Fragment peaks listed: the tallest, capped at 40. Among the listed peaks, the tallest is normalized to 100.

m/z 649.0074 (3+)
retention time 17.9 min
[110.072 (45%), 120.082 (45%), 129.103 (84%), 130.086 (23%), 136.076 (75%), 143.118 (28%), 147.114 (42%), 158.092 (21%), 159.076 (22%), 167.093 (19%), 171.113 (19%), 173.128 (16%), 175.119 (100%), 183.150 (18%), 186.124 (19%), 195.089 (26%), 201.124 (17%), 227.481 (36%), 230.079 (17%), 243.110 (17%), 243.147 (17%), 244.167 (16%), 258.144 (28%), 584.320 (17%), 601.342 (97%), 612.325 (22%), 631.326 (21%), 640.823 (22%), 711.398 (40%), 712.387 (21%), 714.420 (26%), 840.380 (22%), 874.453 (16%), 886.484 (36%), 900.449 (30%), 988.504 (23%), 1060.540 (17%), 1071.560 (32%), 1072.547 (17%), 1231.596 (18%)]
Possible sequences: {"VRPC[Carbamidomethyl]VVYGGAD[Carbamidomethyl]IGQQIR": "fairly high"}
Mods: carbamidomethylation on C4 and carbamidomethylation on D11
Chemical formula: C83H137N27O25S
Mass error: +0.2 ppm
Intensity explained: 46%
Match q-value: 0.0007
Observed mass: 1944.000 Da
Order not shown by the fragments: V1-V5, G13-I16
Assigned peaks:
[110.072 (45%) <?>, 120.082 (45%) <?>, 129.103 (84%) <?>, 130.086 (23%) <?>, 136.076 (75%) <immonium Y>, 143.118 (28%) <int(IG-CO)>, 147.114 (42%) <?>, 158.092 (21%) <y1-NH3>, 159.076 (22%) <?>, 167.093 (19%) <?>, 171.113 (19%) <int(IG)>, 173.128 (16%) <?>, 175.119 (100%) <y1>, 183.150 (18%) <?>, 186.124 (19%) <?>, 195.089 (26%) <?>, 201.124 (17%) <?>, 227.481 (36%) <?>, 230.079 (17%) <?>, 243.110 (17%) <?>, 243.147 (17%) <?>, 244.167 (16%) <?>, 258.144 (28%) <?>, 584.320 (17%) <y5-NH3>, 601.342 (97%) <y5>, 612.325 (22%) <b5>, 631.326 (21%) <?>, 640.823 (22%) <?>, 711.398 (40%) <b6>, 712.387 (21%) <?>, 714.420 (26%) <y6>, 840.380 (22%) <?>, 874.453 (16%) <b7>, 886.484 (36%) <y7>, 900.449 (30%) <?>, 988.504 (23%) <b9>, 1060.540 (17%) <?>, 1071.560 (32%) <y10>, 1072.547 (17%) <?>, 1231.596 (18%) <b11>]

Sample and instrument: Sample origin: Homo sapiens. Proteins were proteolysed with trypsin. For these measurements the instrument was Q Exactive HF and fragmentation was done by HCD.